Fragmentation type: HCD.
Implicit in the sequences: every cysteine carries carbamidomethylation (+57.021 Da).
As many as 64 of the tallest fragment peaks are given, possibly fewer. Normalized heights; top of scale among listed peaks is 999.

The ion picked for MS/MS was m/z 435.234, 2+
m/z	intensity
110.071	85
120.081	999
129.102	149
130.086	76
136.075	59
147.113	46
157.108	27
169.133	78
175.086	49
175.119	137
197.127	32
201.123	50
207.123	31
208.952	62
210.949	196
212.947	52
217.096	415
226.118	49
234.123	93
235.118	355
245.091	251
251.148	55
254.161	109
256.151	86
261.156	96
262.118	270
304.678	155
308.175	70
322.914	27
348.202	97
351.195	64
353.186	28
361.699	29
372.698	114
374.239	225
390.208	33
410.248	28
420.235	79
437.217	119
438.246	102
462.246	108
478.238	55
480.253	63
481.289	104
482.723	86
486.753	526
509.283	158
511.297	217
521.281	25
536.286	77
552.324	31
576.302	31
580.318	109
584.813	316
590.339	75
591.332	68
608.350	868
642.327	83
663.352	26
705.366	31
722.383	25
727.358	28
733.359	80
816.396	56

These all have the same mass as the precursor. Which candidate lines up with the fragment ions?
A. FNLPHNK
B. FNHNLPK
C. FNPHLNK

The peptide is FNPHLNK (C). Matching b and y ions: 7 for A, 6 for B and 9 for C.

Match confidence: 99%
Marked peaks: imm(H) (110.071), imm(F) (120.081), y1-H2O (129.102), y1-NH3 (130.086), y1 (147.113), internal PH-CO (207.123), a2 (234.123), internal PH (235.118), b2-NH3 (245.091), internal HL (251.148), y4^2+ (256.151), y2 (261.156), b2 (262.118), y5^2+ (304.678), internal PHL (348.202), y6-NH3^2+ (353.186), y6^2+ (361.699), y3 (374.239), internal NPHL (462.246), y4 (511.297), y5 (608.350), y6-NH3 (705.366)